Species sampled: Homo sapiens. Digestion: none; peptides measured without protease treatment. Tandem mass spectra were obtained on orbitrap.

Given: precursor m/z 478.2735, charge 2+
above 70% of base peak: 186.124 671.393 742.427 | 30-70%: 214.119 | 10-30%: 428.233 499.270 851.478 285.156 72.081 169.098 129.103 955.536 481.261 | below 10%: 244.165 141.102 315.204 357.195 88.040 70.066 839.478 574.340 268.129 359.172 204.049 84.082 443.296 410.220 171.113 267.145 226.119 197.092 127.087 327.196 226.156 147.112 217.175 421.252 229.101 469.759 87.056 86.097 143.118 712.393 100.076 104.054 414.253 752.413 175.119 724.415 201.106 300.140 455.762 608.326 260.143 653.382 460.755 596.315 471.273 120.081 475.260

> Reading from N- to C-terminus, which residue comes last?
Lysine, written K.

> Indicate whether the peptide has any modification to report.
No, none to report.

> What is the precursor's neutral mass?
First m/z − 1.00728, then × 2: 954.532 Da.

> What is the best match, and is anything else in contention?
  NVAPMKAPK (very strong, 99%)

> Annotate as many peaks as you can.
a(2) (186.12), y(6) (671.39), y(7) (742.43), b(2) (214.12), int. APMK (428.23), b(3) (285.16), V immonium (72.08), int. AP (169.10), y(1)-18 (129.10), p (955.54), y(2) (244.17), int. AP-28 (141.10), y(3) (315.20), int. PMK (357.20), P immonium (70.07), y(5) (574.34), b(3)-17 (268.13), K-17 immonium (84.08), y(4) (443.30), int. VA (171.11), b(3)-18 (267.15), b(2)-17 (197.09), y(2)-18 (226.16), y(1) (147.11), y(8)(2+) (421.25), int. PM (229.10), p-17(2+) (469.76), a(1) (87.06), int. VA-28 (143.12), b(7) (712.39), M immonium (104.05), int. PM-28 (201.11), int. APM (300.14), int. MK (260.14)